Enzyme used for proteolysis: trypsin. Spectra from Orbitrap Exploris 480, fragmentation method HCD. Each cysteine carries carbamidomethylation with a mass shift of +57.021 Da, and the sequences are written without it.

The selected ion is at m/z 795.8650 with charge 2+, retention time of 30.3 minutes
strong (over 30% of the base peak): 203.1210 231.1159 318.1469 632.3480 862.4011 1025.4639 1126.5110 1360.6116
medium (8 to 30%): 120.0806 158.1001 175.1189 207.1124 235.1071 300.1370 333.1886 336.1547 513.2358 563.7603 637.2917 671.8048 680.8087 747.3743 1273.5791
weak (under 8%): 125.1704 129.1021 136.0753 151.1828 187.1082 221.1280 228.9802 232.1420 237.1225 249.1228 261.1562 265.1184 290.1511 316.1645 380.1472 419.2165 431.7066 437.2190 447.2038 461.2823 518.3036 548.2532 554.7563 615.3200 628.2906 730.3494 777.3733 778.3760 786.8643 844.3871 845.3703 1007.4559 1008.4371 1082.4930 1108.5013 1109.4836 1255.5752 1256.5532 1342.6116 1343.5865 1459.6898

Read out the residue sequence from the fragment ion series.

The precursor is at m/z 795.8650, its charge is 2+, and its neutral mass is 1589.715 Da.

The y series is read from the C-terminus and starts from water plus a proton (19.018):
y1 175.1189: +156.1011 = R
y2 232.1420: +57.0231 = G
y3 333.1886: +101.0466 = T
y4 461.2823: +128.0937 = K
y5 518.3036: +57.0213 = G
y6 632.3480: +114.0444 = N
y7 747.3743: +115.0263 = D
y8 862.4011: +115.0268 = D
y9 1025.4639: +163.0628 = Y
y10 1126.5110: +101.0471 = T
y11 1273.5791: +147.0681 = F
y12 1360.6116: +87.0325 = S
y13 1459.6898: +99.0782 = V
Gap from the last y ion to MH+: 131.03 = M

From a start of one proton (1.007), the b ions read from the N-terminal end:
b2 231.1159: +230.1086 = a gap (could be E + T, or M + V, in either order)
b3 318.1469: +87.0310 = S

Assigned peptide MVSFTYDDNGKTGR, theoretical mass 1589.714 Da.

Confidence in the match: very strong
Ions assigned: F immonium = 120.0806; Y immonium = 136.0753; y1 = 175.1189; int(VS) = 187.1082; a2 = 203.1210; int(SF-CO) = 207.1124; int(FT-CO) = 221.1280; b2 = 231.1159; y2 = 232.1420; int(SF) = 235.1071; int(TY-CO) = 237.1225; int(FT) = 249.1228; int(TY) = 265.1184; a3 = 290.1511; b3-H2O = 300.1370; y3-NH3 = 316.1645; b3 = 318.1469; y3 = 333.1886; int(SFT) = 336.1547; int(TYD) = 380.1472; y8²⁺ = 431.7066; b4-H2O = 447.2038; y4 = 461.2823; y9²⁺ = 513.2358; y5 = 518.3036; b5-H2O = 548.2532; y10-H2O²⁺ = 554.7563; y10²⁺ = 563.7603; y6-NH3 = 615.3200; y11-H2O²⁺ = 628.2906; y6 = 632.3480; y11²⁺ = 637.2917; y12-H2O²⁺ = 671.8048; y12²⁺ = 680.8087; y13²⁺ = 730.3494; y7 = 747.3743; p-H2O²⁺ = 786.8643; y8-H2O = 844.3871; y8-NH3 = 845.3703; y8 = 862.4011; y9-H2O = 1007.4559; y9-NH3 = 1008.4371; y9 = 1025.4639; y10-H2O = 1108.5013; y10-NH3 = 1109.4836; y10 = 1126.5110; y11-H2O = 1255.5752; y11-NH3 = 1256.5532; y11 = 1273.5791; y12-H2O = 1342.6116; y12-NH3 = 1343.5865; y12 = 1360.6116; y13 = 1459.6898